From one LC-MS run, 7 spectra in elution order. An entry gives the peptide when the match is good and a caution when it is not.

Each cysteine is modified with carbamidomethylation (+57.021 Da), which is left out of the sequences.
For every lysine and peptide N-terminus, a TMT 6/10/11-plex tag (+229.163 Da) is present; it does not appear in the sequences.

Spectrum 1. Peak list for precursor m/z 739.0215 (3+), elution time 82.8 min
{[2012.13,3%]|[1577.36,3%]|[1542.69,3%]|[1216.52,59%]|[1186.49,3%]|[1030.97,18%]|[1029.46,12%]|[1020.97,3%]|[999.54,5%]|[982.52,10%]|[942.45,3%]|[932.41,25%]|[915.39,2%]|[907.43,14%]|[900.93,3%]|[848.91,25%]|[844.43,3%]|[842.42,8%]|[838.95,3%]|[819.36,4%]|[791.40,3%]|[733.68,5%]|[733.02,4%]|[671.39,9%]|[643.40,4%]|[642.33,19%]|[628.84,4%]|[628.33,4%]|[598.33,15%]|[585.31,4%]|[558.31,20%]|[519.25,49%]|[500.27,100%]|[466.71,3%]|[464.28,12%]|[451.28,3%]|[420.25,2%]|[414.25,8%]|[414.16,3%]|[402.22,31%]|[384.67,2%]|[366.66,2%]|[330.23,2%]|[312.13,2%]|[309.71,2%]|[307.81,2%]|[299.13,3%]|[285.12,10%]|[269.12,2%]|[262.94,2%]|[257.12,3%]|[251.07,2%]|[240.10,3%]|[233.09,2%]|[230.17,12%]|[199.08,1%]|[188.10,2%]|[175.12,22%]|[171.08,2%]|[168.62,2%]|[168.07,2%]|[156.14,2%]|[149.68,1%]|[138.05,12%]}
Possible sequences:
#1 GDVGIRGDP[+15.9949]GNP[+15.9949]GQDSQER - 75%
Neutral mass: 2214.043 Da
Marked peaks: 175.12 y1 | 519.25 y4 | 819.36 y7 | 932.41 y8 | 466.71 y8^2+ | 1216.52 y11 | 907.43 y17^2+ | 402.22 b2 | 558.31 b4 | 671.39 b5 | 414.25 b6^2+ | 999.54 b8 | 500.27 b8^2+ | 585.31 b10^2+ | 642.33 b11^2+ | 791.40 b14^2+ | 848.91 b15^2+ | 1020.97 b18^2+ | 915.39 y8-17 | 982.52 b8-17 | 643.40 a5 | 733.02 parent-18^3+ | 171.08 int. P[+15.9949]G | 285.12 int. P[+15.9949]GN | 299.13 int. P[+15.9949]GQ | 414.16 int. P[+15.9949]GQD | 230.17 whole tag

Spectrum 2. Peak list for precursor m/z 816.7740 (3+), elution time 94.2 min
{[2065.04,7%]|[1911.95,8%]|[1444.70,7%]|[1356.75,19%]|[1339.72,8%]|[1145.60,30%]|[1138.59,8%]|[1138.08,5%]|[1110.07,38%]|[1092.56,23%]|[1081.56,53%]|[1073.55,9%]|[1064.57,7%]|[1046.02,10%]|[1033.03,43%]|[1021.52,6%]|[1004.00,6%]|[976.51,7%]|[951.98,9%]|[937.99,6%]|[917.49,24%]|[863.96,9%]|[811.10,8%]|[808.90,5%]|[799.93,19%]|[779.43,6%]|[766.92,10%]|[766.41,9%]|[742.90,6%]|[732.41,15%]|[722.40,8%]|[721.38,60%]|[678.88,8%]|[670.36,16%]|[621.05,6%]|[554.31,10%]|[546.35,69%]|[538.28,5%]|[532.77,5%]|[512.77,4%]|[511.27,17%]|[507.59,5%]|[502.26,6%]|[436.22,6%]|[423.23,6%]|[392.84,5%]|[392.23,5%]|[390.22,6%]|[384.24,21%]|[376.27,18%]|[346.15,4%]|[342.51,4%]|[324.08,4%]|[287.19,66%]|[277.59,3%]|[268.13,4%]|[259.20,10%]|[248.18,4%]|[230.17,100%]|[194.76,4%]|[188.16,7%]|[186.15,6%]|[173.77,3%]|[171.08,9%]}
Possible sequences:
#1 GPP[+15.9949]GPAGANGAP[+15.9949]GLRGGAGEP[+15.9949]GK - 75%
Neutral mass: 2447.300 Da
Marked peaks: 376.27 y1 | 546.35 y3 | 732.41 y5 | 917.49 y8 | 1356.75 y12 | 678.88 y12^2+ | 742.90 y14^2+ | 799.93 y15^2+ | 863.96 y17^2+ | 976.51 y20^2+ | 1033.03 y21^2+ | 1081.56 y22^2+ | 721.38 y22^3+ | 287.19 b1 | 384.24 b2 | 554.31 b4 | 722.40 b6 | 779.43 b7 | 1021.52 b10 | 1092.56 b11 | 766.41 b15^2+ | 951.98 b20^2+ | 1339.72 y12-17 | 670.36 y12-17^2+ | 259.20 a1 | 1064.57 a11 | 171.08 int. P[+15.9949]G | 268.13 int. PP[+15.9949]G | 436.22 int. PP[+15.9949]GPA | 230.17 whole tag | 766.92 b15^2+ isotope

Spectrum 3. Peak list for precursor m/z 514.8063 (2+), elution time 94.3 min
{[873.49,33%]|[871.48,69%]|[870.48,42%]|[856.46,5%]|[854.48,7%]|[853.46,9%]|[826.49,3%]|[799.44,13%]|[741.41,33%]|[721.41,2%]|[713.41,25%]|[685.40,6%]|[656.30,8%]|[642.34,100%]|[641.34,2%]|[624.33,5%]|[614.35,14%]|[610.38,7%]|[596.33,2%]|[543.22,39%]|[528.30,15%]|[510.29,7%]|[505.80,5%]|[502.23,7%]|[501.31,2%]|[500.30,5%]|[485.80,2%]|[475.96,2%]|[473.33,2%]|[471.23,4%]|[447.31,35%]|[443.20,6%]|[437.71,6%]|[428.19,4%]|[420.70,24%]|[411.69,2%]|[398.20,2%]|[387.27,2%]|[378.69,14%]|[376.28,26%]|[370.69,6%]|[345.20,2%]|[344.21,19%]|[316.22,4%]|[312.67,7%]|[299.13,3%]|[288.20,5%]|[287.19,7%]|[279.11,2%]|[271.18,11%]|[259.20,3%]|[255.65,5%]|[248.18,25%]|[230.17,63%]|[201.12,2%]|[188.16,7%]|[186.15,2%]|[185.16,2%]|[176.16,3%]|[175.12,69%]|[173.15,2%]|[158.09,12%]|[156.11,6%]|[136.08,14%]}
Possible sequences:
#1 GGPSNVLR - 99%
Molecular formula: C41[13C]4H78N13[15N]O13 | Neutral mass: 1027.598 Da | Termini: one end was not made by the enzyme | Order not fixed by the main ion series: P3-S4
Marked peaks: 175.12 y1 | 288.20 y2 | 387.27 y3 | 501.31 y4 | 685.40 y6 | 287.19 b1 | 344.21 b2 | 528.30 b4 | 642.34 b5 | 741.41 b6 | 158.09 y1-17 | 271.18 y2-17 | 510.29 b4-18 | 624.33 b5-18 | 259.20 a1 | 316.22 a2 | 500.30 a4 | 614.35 a5 | 713.41 a6 | 505.80 parent-18^2+ | 299.13 int. PSN | 398.20 int. PSNV | 230.17 whole tag

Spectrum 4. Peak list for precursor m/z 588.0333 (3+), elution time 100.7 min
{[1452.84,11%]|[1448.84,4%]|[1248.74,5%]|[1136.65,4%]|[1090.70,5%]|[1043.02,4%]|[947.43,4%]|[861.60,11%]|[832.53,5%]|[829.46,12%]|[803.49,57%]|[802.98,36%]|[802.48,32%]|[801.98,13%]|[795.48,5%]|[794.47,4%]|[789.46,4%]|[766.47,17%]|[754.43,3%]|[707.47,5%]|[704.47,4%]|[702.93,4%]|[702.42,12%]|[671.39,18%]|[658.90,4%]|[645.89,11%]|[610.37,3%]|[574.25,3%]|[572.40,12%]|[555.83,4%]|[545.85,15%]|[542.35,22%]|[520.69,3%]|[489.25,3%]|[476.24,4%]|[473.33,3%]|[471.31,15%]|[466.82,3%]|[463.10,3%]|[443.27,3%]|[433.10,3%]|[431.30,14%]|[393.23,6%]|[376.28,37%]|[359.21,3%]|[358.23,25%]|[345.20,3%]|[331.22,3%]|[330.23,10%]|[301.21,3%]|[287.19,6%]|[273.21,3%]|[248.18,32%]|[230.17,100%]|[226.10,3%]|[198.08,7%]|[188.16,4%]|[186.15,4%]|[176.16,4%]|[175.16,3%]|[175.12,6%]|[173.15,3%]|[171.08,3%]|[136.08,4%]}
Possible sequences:
#1 GALAETGAGAKK picked at isotope +1 - 99%
Molecular formula: C69[13C]12H140N17[15N]3O22 | Neutral mass: 1761.078 Da (M+1 peak) | Order not fixed by the main ion series: T6-G7, G9-K11
Marked peaks: 376.28 y1 | 861.60 y4 | 431.30 y4^2+ | 466.82 y5^2+ | 1090.70 y7 | 545.85 y7^2+ | 610.37 y8^2+ | 645.89 y9^2+ | 287.19 b1 | 358.23 b2 | 471.31 b3 | 542.35 b4 | 671.39 b5 | 829.46 b7 | 754.43 b6-18 | 330.23 a2 | 230.17 whole tag

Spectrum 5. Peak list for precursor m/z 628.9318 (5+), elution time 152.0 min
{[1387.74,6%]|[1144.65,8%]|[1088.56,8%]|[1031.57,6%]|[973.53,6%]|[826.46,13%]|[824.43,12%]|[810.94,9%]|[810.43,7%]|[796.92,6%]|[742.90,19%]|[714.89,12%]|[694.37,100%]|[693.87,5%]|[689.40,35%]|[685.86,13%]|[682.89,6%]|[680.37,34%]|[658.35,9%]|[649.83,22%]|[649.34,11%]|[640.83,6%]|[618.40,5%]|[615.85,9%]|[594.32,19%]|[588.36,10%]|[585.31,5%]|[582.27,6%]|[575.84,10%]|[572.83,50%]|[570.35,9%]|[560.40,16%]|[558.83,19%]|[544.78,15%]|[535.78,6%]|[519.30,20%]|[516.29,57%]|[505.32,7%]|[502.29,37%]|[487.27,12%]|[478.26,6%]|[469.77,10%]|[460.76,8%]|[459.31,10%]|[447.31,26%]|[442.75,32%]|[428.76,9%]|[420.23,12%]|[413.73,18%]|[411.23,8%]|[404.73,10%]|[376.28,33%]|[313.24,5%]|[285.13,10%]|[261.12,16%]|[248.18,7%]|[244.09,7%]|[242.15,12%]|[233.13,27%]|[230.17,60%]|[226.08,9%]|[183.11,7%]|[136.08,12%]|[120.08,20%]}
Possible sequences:
#1 GRPLACFLNEPYLQVDFHTEM[+15.9949]K picked at isotope +1 - 70%
Neutral mass: 3139.623 Da (M+1 peak)
Marked peaks: 376.28 y1 | 442.75 b6^2+ | 1031.57 b7 | 516.29 b7^2+ | 1144.65 b8 | 572.83 b8^2+ | 1387.74 b10 | 694.37 b10^2+ | 742.90 b11^2+ | 824.43 b12^2+ | 459.31 y2-64 | 588.36 y3-64 | 689.40 y4-64 | 826.46 y5-64 | 973.53 y6-64 | 1088.56 y7-64 | 685.86 b10-17^2+ | 120.08 immonium F | 136.08 immonium Y | 230.17 whole tag

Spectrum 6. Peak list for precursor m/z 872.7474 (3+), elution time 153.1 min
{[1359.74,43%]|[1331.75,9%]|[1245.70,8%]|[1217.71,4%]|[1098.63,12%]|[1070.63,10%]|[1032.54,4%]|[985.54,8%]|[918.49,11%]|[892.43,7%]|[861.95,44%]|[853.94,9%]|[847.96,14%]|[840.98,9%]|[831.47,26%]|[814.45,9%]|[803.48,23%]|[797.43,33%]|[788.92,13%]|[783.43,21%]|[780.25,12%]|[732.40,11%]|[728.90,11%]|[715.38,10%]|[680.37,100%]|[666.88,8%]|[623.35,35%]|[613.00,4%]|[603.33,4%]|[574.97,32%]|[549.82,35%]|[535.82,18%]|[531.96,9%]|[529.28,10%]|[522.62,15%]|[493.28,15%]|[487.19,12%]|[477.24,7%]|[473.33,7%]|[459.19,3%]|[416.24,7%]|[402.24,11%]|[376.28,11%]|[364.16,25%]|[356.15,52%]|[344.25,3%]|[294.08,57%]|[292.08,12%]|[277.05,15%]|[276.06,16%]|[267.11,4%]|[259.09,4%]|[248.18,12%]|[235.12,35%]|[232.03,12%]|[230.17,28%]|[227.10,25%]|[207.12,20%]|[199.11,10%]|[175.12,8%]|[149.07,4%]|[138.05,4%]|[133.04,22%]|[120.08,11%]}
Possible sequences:
#1 RQMSVPGIFNPHEIPEEMCD picked at isotope +1 - 99%
Molecular formula: C109[13C]4H176N29[15N]O35S3 | Neutral mass: 2615.220 Da (M+1 peak) | Order not fixed by the main ion series: R1-S4, P6-G7, P15-M18, C19-D20
Marked peaks: 294.08 y2 | 780.25 y6 | 732.40 b4 | 831.47 b5 | 416.24 b5^2+ | 985.54 b7 | 493.28 b7^2+ | 1098.63 b8 | 549.82 b8^2+ | 1245.70 b9 | 623.35 b9^2+ | 1359.74 b10 | 680.37 b10^2+ | 728.90 b11^2+ | 797.43 b12^2+ | 861.95 b13^2+ | 918.49 b14^2+ | 276.06 y2-18 | 715.38 b4-17 | 814.45 b5-17 | 788.92 b12-17^2+ | 803.48 a5 | 1070.63 a8 | 1217.71 a9 | 1331.75 a10 | 199.11 int. PE-28 | 207.12 int. PH-28 | 227.10 int. PE | 235.12 int. PH | 259.09 int. EE | 267.11 int. HE | 292.08 int. MC | 356.15 int. PEE | 364.16 int. PHE | 477.24 int. PHEI | 487.19 int. PEEM | 529.28 int. PGIFN | 120.08 immonium F | 133.04 immonium C(cam) | 230.17 whole tag

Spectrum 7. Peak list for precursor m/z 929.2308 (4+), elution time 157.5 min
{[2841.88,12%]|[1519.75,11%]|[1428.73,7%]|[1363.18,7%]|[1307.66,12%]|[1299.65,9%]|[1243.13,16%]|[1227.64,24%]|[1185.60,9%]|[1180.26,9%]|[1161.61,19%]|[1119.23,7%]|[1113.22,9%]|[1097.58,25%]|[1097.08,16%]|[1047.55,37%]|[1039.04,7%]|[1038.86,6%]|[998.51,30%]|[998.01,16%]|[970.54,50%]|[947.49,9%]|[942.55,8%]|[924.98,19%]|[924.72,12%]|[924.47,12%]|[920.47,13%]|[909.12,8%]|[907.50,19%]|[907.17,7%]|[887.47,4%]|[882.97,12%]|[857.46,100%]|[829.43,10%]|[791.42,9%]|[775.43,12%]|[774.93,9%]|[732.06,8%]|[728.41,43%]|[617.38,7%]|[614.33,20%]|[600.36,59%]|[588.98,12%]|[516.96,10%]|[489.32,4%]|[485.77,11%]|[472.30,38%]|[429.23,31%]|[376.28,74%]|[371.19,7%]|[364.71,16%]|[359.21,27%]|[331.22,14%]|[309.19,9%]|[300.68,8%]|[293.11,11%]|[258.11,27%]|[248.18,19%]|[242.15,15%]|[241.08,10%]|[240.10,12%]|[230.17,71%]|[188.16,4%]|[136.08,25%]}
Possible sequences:
#1 ELQQELQEYEVVTESEKRDENWDK picked at isotope +2 - 99%
Molecular formula: C153[13C]12H258N37[15N]3O56 | Neutral mass: 3712.894 Da (M+2 peak) | Order not fixed by the main ion series: S15-E16, K17-D19, N21-D23
Marked peaks: 376.28 y1 | 791.42 y4 | 920.47 y5 | 774.93 y8^2+ | 516.96 y8^3+ | 882.97 y10^2+ | 588.98 y10^3+ | 947.49 y11^2+ | 998.01 y12^2+ | 1047.55 y13^2+ | 1097.08 y14^2+ | 1161.61 y15^2+ | 1243.13 y16^2+ | 1307.66 y17^2+ | 359.21 b1 | 472.30 b2 | 600.36 b3 | 728.41 b4 | 857.46 b5 | 970.54 b6 | 1227.64 b8 | 1519.75 b10 | 1039.04 y13-17^2+ | 1363.18 y18-17^2+ | 331.22 a1 | 942.55 a6 | 924.47 parent-17^4+ | 240.10 int. QE-18 | 242.15 int. LQ | 258.11 int. QE | 293.11 int. EY | 371.19 int. QEL | 429.23 int. EVVT | 136.08 immonium Y | 230.17 whole tag | 775.43 y8^2+ isotope | 924.72 parent-17^4+ isotope | 924.98 parent-17^4+ 2nd isotope | 998.51 y12^2+ isotope | 1097.58 y14^2+ isotope

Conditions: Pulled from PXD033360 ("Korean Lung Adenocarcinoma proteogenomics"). The biological material was derived from Homo sapiens. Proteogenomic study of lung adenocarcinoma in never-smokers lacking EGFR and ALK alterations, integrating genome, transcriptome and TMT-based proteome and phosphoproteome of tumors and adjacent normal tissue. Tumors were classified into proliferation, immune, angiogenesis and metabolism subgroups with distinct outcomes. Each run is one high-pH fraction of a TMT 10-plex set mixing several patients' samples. Protein digestion was performed with trypsin. How were the spectra acquired? On Q Exactive, using HCD.